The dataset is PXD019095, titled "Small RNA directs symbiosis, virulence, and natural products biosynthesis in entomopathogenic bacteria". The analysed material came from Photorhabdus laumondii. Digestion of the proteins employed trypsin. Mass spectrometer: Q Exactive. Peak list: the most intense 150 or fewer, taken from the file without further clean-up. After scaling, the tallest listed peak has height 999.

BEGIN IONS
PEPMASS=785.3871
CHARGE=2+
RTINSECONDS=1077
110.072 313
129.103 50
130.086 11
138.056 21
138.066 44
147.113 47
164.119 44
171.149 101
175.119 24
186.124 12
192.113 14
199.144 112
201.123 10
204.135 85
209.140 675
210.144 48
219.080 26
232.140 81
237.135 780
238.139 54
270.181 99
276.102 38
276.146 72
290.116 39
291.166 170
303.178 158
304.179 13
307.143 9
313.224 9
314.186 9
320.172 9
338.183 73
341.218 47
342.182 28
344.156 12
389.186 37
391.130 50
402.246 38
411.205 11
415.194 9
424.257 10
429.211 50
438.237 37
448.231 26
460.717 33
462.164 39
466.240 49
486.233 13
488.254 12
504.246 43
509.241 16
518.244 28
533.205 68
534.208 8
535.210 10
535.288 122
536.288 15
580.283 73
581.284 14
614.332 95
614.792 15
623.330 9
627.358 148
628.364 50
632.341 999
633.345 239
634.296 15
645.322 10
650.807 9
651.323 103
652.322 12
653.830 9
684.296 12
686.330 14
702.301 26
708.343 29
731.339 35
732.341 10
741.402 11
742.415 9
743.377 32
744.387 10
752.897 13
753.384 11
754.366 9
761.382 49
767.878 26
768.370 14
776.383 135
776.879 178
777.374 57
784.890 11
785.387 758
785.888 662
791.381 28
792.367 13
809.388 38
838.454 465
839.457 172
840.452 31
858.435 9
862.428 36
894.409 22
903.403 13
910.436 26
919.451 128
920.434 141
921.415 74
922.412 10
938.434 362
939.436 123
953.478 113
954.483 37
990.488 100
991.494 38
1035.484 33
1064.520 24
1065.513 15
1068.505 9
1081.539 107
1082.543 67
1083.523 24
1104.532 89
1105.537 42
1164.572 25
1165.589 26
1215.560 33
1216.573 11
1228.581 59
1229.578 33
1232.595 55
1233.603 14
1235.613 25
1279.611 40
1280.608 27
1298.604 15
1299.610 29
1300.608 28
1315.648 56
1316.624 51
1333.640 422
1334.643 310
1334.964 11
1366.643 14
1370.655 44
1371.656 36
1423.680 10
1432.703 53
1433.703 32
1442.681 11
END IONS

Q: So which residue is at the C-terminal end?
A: Lysine (K)

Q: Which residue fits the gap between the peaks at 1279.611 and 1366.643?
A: The residue mass of serine (S) is 87.032, which matches the gap of 87.032.

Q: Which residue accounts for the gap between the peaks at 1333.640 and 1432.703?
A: The step is 99.063; valine (V) has residue mass 99.068 and matches it.

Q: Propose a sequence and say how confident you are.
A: HVTQNAGTEPPFSGK, very strong

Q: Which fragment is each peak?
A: 110.072 [imm(H)] | 129.103 [y1-H2O] | 130.086 [y1-NH3] | 147.113 [y1] | 186.124 [y2-H2O] | 201.123 [internal VT] | 204.135 [y2] | 209.140 [a2] | 210.144 [a2 isotope] | 237.135 [b2] | 238.139 [b2 isotope] | 291.166 [y3] | 320.172 [b3-H2O] | 338.183 [b3] | 342.182 [internal PPF] | 344.156 [internal TQN] | 389.186 [internal PFSG] | 415.194 [internal TQNA] | 429.211 [internal PPFS] | 438.237 [y4] | 448.231 [b4-H2O] | 460.717 [b9-H2O(2+)] | 466.240 [b4] | 486.233 [internal PPFSG] | 509.241 [b10-H2O(2+)] | 518.244 [b10(2+)] | 535.288 [y5] | 536.288 [y5 isotope] | 580.283 [b5] | 581.284 [b5 isotope] | 614.332 [y6-H2O] | 623.330 [a6] | 632.341 [y6] | 633.345 [y6 isotope] | 634.296 [b6-NH3] | 651.323 [b6] | 652.322 [b6 isotope] | 708.343 [b7] | 743.377 [y7-H2O] | 744.387 [y7-H2O isotope] | 761.382 [y7] | 776.383 [parent-H2O(2+)] | 776.879 [parent-NH3(2+)] | 777.374 [parent-NH3(2+) isotope] | 785.387 [parent(2+)] | 785.888 [parent(2+) isotope] | 791.381 [b8-H2O] | 792.367 [b8-NH3] | 809.388 [b8] | 862.428 [y8] | 910.436 [a9] | 919.451 [y9] | 921.415 [b9-NH3] | 922.412 [b9-NH3 isotope] | 938.434 [b9] | 939.436 [b9 isotope] | 990.488 [y10] | 991.494 [y10 isotope] | 1035.484 [b10] | 1104.532 [y11] | 1105.537 [y11 isotope] | 1215.560 [y12-NH3] | 1216.573 [y12-NH3 isotope] | 1232.595 [y12] | 1233.603 [y12 isotope] | 1279.611 [b12] | 1280.608 [b12 isotope] | 1316.624 [y13-NH3] | 1333.640 [y13] | 1334.643 [y13 isotope] | 1366.643 [b13] | 1432.703 [y14] | 1433.703 [y14 isotope]

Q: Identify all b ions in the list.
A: b2, b3, b4, b5, b6, b7, b8, b9, b10, b12 and b13.

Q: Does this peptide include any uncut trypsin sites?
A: None were missed.